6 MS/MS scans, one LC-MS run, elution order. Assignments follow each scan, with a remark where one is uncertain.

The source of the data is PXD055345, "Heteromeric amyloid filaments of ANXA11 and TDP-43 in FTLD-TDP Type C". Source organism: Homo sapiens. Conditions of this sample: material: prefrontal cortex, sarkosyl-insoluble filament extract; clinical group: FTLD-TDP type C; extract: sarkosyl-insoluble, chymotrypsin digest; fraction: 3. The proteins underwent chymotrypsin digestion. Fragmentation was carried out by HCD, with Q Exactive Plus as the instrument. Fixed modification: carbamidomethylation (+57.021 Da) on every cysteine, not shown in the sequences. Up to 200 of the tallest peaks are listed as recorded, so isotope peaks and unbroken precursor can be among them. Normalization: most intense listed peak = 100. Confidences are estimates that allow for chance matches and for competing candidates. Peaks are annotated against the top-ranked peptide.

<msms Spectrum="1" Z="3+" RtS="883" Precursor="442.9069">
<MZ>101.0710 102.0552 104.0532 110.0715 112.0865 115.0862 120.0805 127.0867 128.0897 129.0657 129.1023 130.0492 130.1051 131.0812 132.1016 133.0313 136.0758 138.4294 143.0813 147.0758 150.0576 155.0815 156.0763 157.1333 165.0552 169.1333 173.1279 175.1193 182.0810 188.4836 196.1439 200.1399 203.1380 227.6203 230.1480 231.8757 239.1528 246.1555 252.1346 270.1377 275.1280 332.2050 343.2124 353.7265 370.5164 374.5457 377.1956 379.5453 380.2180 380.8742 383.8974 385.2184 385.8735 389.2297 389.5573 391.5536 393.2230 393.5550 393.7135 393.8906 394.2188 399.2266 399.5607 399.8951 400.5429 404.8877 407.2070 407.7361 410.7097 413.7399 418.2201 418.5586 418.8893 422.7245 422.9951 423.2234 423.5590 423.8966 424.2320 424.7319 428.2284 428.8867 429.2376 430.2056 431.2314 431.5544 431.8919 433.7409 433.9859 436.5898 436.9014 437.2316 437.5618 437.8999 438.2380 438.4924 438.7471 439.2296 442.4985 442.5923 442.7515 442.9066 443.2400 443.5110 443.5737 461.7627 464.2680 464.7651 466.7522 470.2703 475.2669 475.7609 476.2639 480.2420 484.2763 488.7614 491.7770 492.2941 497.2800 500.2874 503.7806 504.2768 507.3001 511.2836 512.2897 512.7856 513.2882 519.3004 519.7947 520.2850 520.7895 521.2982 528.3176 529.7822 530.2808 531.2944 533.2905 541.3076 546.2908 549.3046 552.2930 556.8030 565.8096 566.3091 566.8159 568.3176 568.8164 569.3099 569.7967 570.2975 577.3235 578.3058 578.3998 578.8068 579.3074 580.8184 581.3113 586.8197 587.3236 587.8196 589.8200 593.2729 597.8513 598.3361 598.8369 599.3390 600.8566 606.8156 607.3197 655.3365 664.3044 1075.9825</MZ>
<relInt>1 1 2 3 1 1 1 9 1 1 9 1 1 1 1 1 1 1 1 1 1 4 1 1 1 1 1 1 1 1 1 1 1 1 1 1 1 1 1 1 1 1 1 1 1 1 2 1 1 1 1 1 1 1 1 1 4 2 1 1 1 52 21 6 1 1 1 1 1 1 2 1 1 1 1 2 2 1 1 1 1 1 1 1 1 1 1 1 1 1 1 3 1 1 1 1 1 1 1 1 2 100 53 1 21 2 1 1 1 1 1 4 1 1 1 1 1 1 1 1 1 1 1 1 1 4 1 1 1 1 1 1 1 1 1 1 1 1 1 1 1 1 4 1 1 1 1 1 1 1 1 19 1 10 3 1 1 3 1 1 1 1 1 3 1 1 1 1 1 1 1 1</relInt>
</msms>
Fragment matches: 150.06: y1; 377.20: y3; 593.27: y5; 664.30: y6; 410.71: y7++; 488.76: y8++; 586.82: y10++; 423.90: y11+++; 155.08: b2; 252.13: b3; 507.30: b5; 332.21: b6++; 475.76: b9++; 511.28: b10++; 480.24: y8-NH3++; 529.78: y9-NH3++; 578.31: y10-NH3++; 466.75: b9-H2O++; 580.82: b11-NH3++; 127.09: a2; 436.90: parent-H2O+++; 437.23: parent-NH3+++; 442.91: parent+++; 102.06: Imm-E; 104.05: Imm-M; 112.09: Imm-R-NH3; 128.09: a2 iso1; 424.23: y11+++ iso1; 437.56: parent-NH3+++ iso1; 437.90: parent-NH3+++ iso2; 438.24: parent-NH3+++ iso3; 443.24: parent+++ iso1; 443.57: parent+++ iso2; 476.26: b9++ iso1; 530.28: y9-NH3++ iso1; 578.81: y10-NH3++ iso1; 579.31: y10-NH3++ iso2; 587.32: y10++ iso1
Sequences that fit:
#1 GPPVRRASEARM: 0.99
Modified residues: none
Molecular formula: C54H95N21O16S
Bond coverage: 10 of 11
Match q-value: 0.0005
From protein: Rabphilin-3A (RPH3A, Q9Y2J0)
Protein positions: 230-241
Observed mass: 1325.699 Da

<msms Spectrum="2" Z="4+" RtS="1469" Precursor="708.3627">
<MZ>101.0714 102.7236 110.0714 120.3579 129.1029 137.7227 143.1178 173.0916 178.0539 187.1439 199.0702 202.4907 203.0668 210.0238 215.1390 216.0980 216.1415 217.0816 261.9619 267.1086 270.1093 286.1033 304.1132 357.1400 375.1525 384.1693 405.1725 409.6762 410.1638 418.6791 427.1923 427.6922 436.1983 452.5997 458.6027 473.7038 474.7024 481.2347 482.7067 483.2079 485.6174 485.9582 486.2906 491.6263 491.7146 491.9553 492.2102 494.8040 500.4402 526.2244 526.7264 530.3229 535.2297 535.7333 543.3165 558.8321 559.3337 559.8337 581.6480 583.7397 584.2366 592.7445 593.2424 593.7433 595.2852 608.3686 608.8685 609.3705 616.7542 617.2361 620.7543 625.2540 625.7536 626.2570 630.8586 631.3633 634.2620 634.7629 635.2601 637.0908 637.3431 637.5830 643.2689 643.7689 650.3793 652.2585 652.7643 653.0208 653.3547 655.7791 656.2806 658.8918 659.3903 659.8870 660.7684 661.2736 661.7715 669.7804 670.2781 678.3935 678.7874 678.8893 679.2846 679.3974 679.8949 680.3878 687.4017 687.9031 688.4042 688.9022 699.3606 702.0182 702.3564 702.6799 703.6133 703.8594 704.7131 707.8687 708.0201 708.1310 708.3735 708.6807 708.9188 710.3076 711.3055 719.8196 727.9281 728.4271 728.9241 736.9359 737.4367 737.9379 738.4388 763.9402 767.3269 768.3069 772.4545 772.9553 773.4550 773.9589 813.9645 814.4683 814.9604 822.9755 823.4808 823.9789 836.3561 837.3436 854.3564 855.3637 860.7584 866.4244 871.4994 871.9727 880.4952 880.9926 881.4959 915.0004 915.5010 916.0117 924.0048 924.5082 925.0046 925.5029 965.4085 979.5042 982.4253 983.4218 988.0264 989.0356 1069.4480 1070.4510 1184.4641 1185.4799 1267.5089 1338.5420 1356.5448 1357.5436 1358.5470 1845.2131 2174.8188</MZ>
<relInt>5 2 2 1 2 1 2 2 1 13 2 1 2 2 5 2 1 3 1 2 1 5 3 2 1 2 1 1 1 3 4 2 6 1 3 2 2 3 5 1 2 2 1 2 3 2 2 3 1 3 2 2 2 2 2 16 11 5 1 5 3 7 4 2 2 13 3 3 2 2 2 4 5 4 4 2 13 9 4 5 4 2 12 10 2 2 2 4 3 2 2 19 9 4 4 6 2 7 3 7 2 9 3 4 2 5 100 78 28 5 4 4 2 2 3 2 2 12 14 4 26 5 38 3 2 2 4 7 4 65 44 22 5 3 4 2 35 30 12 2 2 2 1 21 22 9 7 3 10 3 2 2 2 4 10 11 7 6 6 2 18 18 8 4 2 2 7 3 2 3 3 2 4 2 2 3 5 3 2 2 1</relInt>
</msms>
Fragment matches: 494.80: y9++; 530.32: y10++; 558.83: y11++; 608.37: y12++; 658.89: y13++; 687.40: y14++; 458.60: y14+++; 736.94: y15++; 491.63: y15+++; 772.45: y16++; 822.98: y17++; 880.50: y18++; 924.00: y19++; 988.03: y20++; 215.14: b2; 481.23: b4; 595.29: b5; 710.31: b6; 767.33: b7; 384.17: b7++; 854.36: b8; 982.43: b9; 491.71: b9++; 1069.45: b10; 535.23: b10++; 1184.46: b11; 592.74: b11++; 643.27: b12++; 678.79: b13++; 650.38: y13-NH3++; 678.39: y14-H2O++; 678.89: y14-NH3++; 727.93: y15-H2O++; 728.43: y15-NH3++; 763.94: y16-NH3++; 813.96: y17-H2O++; 871.97: y18-NH3++; 915.00: y19-H2O++; 836.36: b8-H2O; 837.34: b8-NH3; 418.68: b8-H2O++; 965.41: b9-NH3; 482.71: b9-H2O++; 526.22: b10-H2O++; 583.74: b11-H2O++; 1267.51: b12-H2O; 634.26: b12-H2O++; 1338.54: b13-H2O; 669.78: b13-H2O++; 187.14: a2; 703.61: parent-NH3++++; 173.09: internal-TA; 199.07: internal-DT-H2O; 203.07: internal-SD; 216.10: internal-SQ; 217.08: internal-DT; 267.11: internal-EH; 286.10: internal-SDT-H2O; 304.11: internal-SDT; 375.15: internal-SDTA; 101.07: Imm-Q; 110.07: Imm-H; 216.14: b2 iso1; 483.21: b9-H2O++ iso1; 526.73: b10-H2O++ iso1; 535.73: b10++ iso1; 559.33: y11++ iso1; 559.83: y11++ iso2; 584.24: b11-H2O++ iso1; 593.24: b11++ iso1; 593.74: b11++ iso2; 608.87: y12++ iso1; 609.37: y12++ iso2; 634.76: b12-H2O++ iso1; 635.26: b12-H2O++ iso2; 643.77: b12++ iso1; 659.39: y13++ iso1; 659.89: y13++ iso2; 670.28: b13-H2O++ iso1; 679.28: b13++ iso1; 679.40: y14-NH3++ iso1; 679.89: y14-NH3++ iso2; 687.90: y14++ iso1; 688.40: y14++ iso2; 688.90: y14++ iso3; 703.86: parent-NH3++++ iso1; 711.31: b6 iso1; 728.92: y15-NH3++ iso1; 737.44: y15++ iso1; 737.94: y15++ iso2; 738.44: y15++ iso3; 772.96: y16++ iso1; 773.46: y16++ iso2; 773.96: y16++ iso3; 814.47: y17-H2O++ iso1; 823.48: y17++ iso1; 823.98: y17++ iso2; 855.36: b8 iso1; 880.99: y18++ iso1; 881.50: y18++ iso2; 915.50: y19-H2O++ iso1; 924.51: y19++ iso1; 925.00: y19++ iso2; 925.50: y19++ iso3; 983.42: b9 iso1; 1070.45: b10 iso1
Sequences that fit:
#1 TLEHNDGSQSDTAVGTVGAGGKKRRSSL via the M+2 peak: 0.99
Modified residues: none
Molecular formula: C114H194N40O44
Bond coverage: 17 of 27
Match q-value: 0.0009
From protein: Regulating synaptic membrane exocytosis protein 1 (RIMS1, Q86UR5)
Protein positions: 1407-1434
Observed mass: 2829.422 Da (M+2 peak)

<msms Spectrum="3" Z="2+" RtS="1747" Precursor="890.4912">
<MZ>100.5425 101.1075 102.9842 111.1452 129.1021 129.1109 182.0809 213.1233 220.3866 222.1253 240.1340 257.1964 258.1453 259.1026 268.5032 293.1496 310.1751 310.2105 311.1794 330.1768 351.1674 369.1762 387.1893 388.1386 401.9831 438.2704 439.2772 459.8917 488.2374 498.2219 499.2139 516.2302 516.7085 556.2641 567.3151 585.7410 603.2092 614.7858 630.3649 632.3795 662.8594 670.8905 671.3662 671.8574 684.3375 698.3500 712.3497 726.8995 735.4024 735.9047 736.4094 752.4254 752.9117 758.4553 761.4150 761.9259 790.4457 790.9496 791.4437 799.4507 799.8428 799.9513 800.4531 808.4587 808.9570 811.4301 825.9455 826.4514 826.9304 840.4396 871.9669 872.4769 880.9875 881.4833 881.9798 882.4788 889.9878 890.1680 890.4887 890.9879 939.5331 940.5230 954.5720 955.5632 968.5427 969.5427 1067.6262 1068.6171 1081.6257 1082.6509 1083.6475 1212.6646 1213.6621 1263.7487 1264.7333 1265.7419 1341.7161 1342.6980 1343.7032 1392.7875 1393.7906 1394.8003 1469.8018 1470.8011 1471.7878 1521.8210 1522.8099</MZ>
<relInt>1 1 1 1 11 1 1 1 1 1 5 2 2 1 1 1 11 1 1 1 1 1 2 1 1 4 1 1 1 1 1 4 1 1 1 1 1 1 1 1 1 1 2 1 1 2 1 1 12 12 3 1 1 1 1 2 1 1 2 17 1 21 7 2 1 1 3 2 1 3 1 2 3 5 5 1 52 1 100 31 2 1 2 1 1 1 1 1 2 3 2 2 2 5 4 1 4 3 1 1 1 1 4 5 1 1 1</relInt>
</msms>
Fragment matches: 182.08: y1; 310.18: y2; 438.27: y3; 567.32: y4; 698.35: y5; 811.43: y6; 939.53: y7; 1067.63: y8; 1263.75: y10; 632.38: y10++; 1392.79: y11; 1521.82: y12; 761.42: y12++; 825.95: y13++; 258.15: b2; 387.19: b3; 516.23: b4; 712.35: b6; 840.44: b7; 968.54: b8; 1081.63: b9; 1212.66: b10; 1341.72: b11; 671.37: b11++; 1469.80: b12; 735.40: b12++; 799.45: b13++; 293.15: y2-NH3; 752.43: y12-H2O++; 752.91: y12-NH3++; 240.13: b2-H2O; 369.18: b3-H2O; 498.22: b4-H2O; 726.90: b12-NH3++; 790.45: b13-H2O++; 790.95: b13-NH3++; 101.11: a1; 488.24: a4; 880.99: parent-H2O++; 881.48: parent-NH3++; 889.99: parent++; 257.20: internal-KK; 311.18: y2 iso1; 439.28: y3 iso1; 735.90: b12++ iso1; 736.41: b12++ iso2; 799.95: b13++ iso1; 800.45: b13++ iso2; 826.45: y13++ iso1; 881.98: parent-NH3++ iso1; 882.48: parent-NH3++ iso2; 890.49: parent++ iso1; 890.99: parent++ iso2; 969.54: b8 iso1; 1213.66: b10 iso1; 1393.79: y11 iso1; 1394.80: y11 iso2; 1470.80: b12 iso1
Sequences that fit:
#1 KEEEPVKKIMEKKY via the M+1 peak: 0.99
Modified residues: none
Molecular formula: C80H135N19O24S
Bond coverage: 12 of 13
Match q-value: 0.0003
From protein: Heterogeneous nuclear ribonucleoprotein D0 (HNRNPD, Q14103)
Protein positions: 231-244
Observed mass: 1778.968 Da (M+1 peak)

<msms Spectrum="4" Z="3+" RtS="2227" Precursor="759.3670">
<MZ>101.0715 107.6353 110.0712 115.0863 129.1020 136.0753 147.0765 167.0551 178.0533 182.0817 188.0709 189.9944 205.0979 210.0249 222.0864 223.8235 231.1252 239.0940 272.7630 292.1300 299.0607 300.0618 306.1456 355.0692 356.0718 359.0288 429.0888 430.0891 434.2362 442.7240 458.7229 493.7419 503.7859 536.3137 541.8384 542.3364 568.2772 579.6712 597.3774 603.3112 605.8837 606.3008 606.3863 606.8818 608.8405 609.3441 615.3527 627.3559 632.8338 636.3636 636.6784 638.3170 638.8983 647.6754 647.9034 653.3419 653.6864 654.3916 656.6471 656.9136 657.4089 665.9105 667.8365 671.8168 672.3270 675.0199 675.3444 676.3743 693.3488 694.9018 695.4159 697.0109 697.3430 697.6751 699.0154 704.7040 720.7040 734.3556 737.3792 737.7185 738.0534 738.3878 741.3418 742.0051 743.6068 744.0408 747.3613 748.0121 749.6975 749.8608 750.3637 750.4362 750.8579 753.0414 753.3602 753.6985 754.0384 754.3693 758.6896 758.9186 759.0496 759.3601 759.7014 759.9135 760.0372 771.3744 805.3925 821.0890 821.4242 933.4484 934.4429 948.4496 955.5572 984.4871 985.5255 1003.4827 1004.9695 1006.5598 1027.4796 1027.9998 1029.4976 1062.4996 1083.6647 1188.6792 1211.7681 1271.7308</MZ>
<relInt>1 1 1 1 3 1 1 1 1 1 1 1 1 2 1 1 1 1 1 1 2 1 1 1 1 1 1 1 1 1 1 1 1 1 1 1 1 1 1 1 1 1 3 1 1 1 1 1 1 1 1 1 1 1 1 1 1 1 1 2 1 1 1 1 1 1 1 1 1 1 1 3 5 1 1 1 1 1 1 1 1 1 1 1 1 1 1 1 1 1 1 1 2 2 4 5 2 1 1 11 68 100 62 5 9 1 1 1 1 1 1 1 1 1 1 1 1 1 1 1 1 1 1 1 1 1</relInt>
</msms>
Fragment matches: 205.10: y1; 292.13: y2; 606.30: y5; 734.36: y6; 805.39: y7; 933.45: y8; 1062.50: y9; 442.72: b7++; 671.82: b11++; 771.37: b13++; 458.72: y8-NH3++; 948.45: b16-NH3++; 1027.48: b18-NH3++; 753.04: parent-H2O+++; 753.36: parent-NH3+++; 101.07: Imm-Q; 753.70: parent-NH3+++ iso1; 754.04: parent-NH3+++ iso2; 754.37: parent-NH3+++ iso3
Sequences that fit:
#1 NRQNQSRESLEQAQSRASW via the M+1 peak: 0.90
Modified residues: none
Molecular formula: C91H147N35O34
Bond coverage: 8 of 18
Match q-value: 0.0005
From protein: Rap guanine nucleotide exchange factor 2 (RAPGEF2, Q9Y4G8)
Protein positions: 1308-1326
Observed mass: 2275.079 Da (M+1 peak)

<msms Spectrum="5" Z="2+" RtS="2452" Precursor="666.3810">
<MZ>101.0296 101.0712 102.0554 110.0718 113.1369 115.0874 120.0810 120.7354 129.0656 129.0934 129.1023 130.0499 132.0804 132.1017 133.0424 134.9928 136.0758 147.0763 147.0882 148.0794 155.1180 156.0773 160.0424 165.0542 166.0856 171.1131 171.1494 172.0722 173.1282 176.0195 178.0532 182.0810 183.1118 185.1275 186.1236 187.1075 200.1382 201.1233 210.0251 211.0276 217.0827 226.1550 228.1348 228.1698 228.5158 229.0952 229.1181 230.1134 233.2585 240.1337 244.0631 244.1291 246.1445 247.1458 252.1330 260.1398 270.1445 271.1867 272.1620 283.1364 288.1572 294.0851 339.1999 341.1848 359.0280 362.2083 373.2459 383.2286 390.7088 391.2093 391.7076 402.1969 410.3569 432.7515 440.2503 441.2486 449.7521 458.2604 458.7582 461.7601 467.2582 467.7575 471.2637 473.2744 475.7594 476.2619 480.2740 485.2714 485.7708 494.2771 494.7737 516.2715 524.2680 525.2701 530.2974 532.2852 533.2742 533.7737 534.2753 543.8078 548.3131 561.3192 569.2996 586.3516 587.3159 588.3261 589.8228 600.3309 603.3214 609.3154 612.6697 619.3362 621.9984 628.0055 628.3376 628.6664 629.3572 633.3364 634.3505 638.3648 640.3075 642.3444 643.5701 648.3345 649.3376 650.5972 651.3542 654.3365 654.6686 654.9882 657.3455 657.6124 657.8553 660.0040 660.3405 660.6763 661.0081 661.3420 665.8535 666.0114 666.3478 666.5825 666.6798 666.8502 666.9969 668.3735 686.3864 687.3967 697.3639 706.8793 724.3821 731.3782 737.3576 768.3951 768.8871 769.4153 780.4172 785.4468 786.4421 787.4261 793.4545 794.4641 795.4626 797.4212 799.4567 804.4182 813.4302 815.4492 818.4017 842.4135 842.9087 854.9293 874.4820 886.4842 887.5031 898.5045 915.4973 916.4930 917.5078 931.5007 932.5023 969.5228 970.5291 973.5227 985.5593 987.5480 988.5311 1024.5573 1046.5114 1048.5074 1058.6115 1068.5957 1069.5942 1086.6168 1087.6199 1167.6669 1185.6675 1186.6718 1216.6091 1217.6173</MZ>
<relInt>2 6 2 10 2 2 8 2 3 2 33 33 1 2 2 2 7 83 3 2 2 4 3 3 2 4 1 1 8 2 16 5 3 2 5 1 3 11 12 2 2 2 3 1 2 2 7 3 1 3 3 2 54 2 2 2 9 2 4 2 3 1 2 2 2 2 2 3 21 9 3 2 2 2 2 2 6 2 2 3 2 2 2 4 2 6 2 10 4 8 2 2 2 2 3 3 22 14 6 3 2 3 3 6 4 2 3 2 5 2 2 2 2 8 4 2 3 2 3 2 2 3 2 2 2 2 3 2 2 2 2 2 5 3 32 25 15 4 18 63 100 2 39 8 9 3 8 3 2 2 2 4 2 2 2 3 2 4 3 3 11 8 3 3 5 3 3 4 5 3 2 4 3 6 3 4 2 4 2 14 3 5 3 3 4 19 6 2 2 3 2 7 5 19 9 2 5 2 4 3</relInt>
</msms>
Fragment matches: 147.08: y1; 246.14: y2; 874.48: y8; 201.12: b2; 288.16: b3; 458.26: b5; 586.35: b6; 815.45: b8; 916.49: b9; 458.76: b9++; 987.55: b10; 494.28: b10++; 1086.62: b11; 543.81: b11++; 1185.67: b12; 129.07: y1-H2O; 130.05: y1-NH3; 228.13: y2-H2O; 229.12: y2-NH3; 628.34: y6-NH3; 183.11: b2-H2O; 270.14: b3-H2O; 383.23: b4-H2O; 440.25: b5-H2O; 898.50: b9-H2O; 449.75: b9-H2O++; 969.52: b10-H2O; 485.27: b10-H2O++; 1068.60: b11-H2O; 1167.67: b12-H2O; 173.13: a2; 657.86: parent-NH3++; 171.11: internal-LG; 186.12: internal-GK; 230.11: internal-TQ; 272.16: internal-TAV; 402.20: internal-TQTA; 101.07: Imm-Q; 148.08: y1 iso1; 247.15: y2 iso1; 485.77: b10-H2O++ iso1; 970.53: b10-H2O iso1; 1069.59: b11-H2O iso1; 1087.62: b11 iso1; 1186.67: b12 iso1
Sequences that fit:
#1 LSSLGKTQTAVVQ: 0.99
Modified residues: none
Molecular formula: C57H102N16O20
Bond coverage: 9 of 12
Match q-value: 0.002
From protein: Flotillin-2 (FLOT2, Q14254)
Protein positions: 164-176
Observed mass: 1330.747 Da

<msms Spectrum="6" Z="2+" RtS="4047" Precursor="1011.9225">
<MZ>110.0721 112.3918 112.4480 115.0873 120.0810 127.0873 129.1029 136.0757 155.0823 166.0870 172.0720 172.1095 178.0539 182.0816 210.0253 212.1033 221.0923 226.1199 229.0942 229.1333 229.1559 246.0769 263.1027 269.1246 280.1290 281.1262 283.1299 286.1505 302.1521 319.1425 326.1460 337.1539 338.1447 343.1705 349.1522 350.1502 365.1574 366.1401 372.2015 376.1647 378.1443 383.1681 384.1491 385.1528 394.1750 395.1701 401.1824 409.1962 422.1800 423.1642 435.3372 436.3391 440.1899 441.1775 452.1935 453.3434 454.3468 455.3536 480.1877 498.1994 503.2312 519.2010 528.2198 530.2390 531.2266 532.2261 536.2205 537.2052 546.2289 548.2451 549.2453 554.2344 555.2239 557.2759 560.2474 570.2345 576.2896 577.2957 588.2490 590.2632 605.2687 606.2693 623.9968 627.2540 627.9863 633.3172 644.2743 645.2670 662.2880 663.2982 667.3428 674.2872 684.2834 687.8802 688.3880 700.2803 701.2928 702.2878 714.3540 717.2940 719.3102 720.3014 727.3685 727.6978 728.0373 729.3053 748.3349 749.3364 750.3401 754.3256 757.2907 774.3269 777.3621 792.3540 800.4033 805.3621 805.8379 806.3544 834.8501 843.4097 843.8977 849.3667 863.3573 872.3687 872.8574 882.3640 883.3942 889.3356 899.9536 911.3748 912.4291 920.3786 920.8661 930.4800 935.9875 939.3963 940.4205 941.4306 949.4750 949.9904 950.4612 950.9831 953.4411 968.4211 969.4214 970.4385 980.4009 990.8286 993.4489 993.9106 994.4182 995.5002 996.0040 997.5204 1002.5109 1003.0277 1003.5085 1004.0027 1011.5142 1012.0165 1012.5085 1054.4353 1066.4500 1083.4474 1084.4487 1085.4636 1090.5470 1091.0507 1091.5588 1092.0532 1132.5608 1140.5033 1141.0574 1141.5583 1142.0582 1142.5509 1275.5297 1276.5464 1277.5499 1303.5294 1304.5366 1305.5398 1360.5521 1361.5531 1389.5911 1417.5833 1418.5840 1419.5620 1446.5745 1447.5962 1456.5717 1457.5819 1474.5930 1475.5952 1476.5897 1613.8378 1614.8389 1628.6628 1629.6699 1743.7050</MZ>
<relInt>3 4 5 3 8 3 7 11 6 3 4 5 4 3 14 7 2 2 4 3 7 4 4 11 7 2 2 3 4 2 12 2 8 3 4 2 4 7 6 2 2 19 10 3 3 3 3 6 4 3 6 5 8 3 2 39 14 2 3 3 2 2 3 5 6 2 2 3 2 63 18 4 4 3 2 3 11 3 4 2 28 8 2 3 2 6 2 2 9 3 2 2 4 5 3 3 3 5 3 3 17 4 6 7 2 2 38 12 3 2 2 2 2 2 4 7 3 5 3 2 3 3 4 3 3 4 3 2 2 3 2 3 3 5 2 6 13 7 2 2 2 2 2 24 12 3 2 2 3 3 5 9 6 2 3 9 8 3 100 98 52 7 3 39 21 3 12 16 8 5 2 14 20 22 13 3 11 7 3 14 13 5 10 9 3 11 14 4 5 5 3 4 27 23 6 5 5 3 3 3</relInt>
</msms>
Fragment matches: 182.08: y1; 889.34: y10; 1303.53: y15; 1360.55: y16; 1417.58: y17; 1474.59: y18; 605.27: b7; 662.29: b8; 719.31: b9; 806.35: b20++; 221.09: y2-H2O; 700.28: y17-H2O++; 1456.57: y18-H2O; 1457.58: y18-NH3; 530.24: b6-H2O; 531.23: b6-NH3; 588.25: b7-NH3; 645.27: b8-NH3; 702.29: b9-NH3; 872.37: b12-H2O; 136.08: Imm-Y; 532.23: b6-NH3 iso1; 606.27: b7 iso1; 1304.54: y15 iso1; 1305.54: y15 iso2; 1361.55: y16 iso1; 1418.58: y17 iso1; 1475.60: y18 iso1; 1476.59: y18 iso2
Sequences that fit:
#1 GGRGGYGGGGGGSRGSYGGGDGGY via the M+1 peak: 0.35
#2 SSTTSASAGGYGGGYGGGMGGGLGG: 0.20
#3 none of these: 0.45
Observed mass: 2021.830 Da (M+1 peak)